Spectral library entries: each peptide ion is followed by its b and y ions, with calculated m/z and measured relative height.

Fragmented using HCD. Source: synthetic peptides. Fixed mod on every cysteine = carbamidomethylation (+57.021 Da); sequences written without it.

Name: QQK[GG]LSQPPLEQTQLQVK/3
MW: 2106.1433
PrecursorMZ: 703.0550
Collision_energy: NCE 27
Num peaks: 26
147.113 4 y1+
246.181 3 y2+
257.124 2 b2+
308.195 2 y5++
374.240 3 y3+
414.222 1 b6++
462.749 1 b7++
487.324 3 y4+
499.262 2 b3+
511.275 1 b8++
567.817 1 b9++
592.338 5 y10++
612.346 1 b4+
615.382 3 y5+
640.864 100 y11++
696.367 1 b11++
699.378 3 b5+
716.430 8 y6+
827.437 11 b6+
844.489 8 y7+
926.020 1 y15++
973.531 13 y8+
1086.615 5 y9+
1134.627 2 b9+
1183.668 14 y10+
1280.721 8 y11+

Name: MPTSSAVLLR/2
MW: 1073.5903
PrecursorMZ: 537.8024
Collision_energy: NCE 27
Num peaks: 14
175.119 4 y1+
229.101 10 b2+
288.203 2 y2+
330.148 10 b3+
401.287 5 y3+
417.180 2 b4+
423.756 2 y8++
472.282 100 y9++
500.355 7 y4+
571.393 9 y5+
658.425 15 y6+
745.457 26 y7+
846.504 36 y8+
943.557 27 y9+

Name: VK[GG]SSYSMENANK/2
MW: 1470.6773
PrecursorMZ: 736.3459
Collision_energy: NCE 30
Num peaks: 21
147.113 4 y1+
261.156 9 y2+
332.193 6 y3+
342.214 19 b2+
429.246 8 b3+
446.236 11 y4+
516.278 1 b4+
575.278 8 y5+
679.341 9 b5+
686.812 26 y11++
706.319 7 y6+
766.373 2 b6+
793.351 18 y7+
897.413 3 b7+
956.414 14 y8+
1026.456 5 b8+
1043.446 24 y9+
1130.478 100 y10+
1140.499 2 b9+
1211.536 2 b10+
1372.616 1 y11+

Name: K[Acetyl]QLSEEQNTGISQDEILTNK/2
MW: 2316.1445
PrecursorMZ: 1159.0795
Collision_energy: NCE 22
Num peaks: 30
147.113 2 y1+
261.156 20 y2+
299.171 37 b2+
362.203 46 y3+
412.255 32 b3+
475.287 59 y4+
499.287 5 b4+
588.372 14 y5+
628.330 15 b5+
717.414 10 y6+
757.373 17 b6+
832.441 12 y7+
885.431 20 b7+
960.500 9 y8+
999.474 19 b8+
1009.997 21 y18++
1047.532 100 y9+
1074.027 4 y19++
1100.522 31 b9+
1217.637 45 y11+
1270.627 51 b11+
1318.685 27 y12+
1432.728 29 y13+
1560.786 15 y14+
1600.745 5 b14+
1689.829 20 y15+
1818.872 4 y16+
1842.872 17 b16+
1905.904 12 y17+
1955.956 5 b17+

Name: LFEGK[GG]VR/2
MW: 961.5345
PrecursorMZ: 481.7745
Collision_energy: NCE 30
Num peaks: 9
175.119 5 y1+
261.160 16 b2+
274.187 4 y2+
390.202 1 b3+
425.233 7 y6++
516.325 3 y3+
573.347 41 y4+
702.389 100 y5+
849.458 30 y6+